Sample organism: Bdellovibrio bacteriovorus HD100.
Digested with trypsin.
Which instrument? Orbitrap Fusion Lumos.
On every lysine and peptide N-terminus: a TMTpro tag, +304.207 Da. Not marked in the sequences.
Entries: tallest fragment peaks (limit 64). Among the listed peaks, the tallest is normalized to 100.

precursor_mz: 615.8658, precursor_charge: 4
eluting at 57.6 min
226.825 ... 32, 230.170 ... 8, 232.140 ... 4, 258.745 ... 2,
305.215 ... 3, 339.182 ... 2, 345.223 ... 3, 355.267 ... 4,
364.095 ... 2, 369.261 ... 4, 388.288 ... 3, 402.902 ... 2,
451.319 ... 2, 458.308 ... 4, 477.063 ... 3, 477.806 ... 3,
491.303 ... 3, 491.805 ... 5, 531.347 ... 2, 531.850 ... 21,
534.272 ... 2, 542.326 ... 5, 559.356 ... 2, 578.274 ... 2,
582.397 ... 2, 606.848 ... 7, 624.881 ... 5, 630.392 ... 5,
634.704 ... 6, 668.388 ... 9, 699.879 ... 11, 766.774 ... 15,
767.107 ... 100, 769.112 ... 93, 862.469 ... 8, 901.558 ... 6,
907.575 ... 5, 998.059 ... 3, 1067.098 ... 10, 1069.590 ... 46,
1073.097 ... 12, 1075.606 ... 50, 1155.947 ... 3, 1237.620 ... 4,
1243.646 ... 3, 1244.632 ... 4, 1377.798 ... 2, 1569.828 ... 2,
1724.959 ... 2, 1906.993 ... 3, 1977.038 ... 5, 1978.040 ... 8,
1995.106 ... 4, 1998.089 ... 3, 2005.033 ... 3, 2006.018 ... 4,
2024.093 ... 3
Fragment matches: 232.140 (y2) | 345.223 (y3) | 458.308 (y4) | 559.356 (y5) | 630.392 (y6) | 531.850 (y7++) | 624.881 (y9++) | 1377.798 (y10) | 862.469 (y14++) | 369.261 (b1++) | 491.805 (b4++) | 542.326 (b5++) | 606.848 (b6++) | 699.879 (b8++) | 634.704 (b10+++) | 668.388 (b11+++) | 305.215 (tag ion)
Candidate sequences: {"KGGMTEADKATLLGR": 0.99}
Calculated mass: 2459.4352 Da; Intensity explained: 19%; Bonds covered: 10 of 14; Protein match: 3-hydroxybutyryl-CoA dehydrogenase (Bd1850, Q6MM00); Protein's organism: Bdellovibrio bacteriovorus; Order not fixed by the main ion series: G2-M4, A7-D8, G14-R15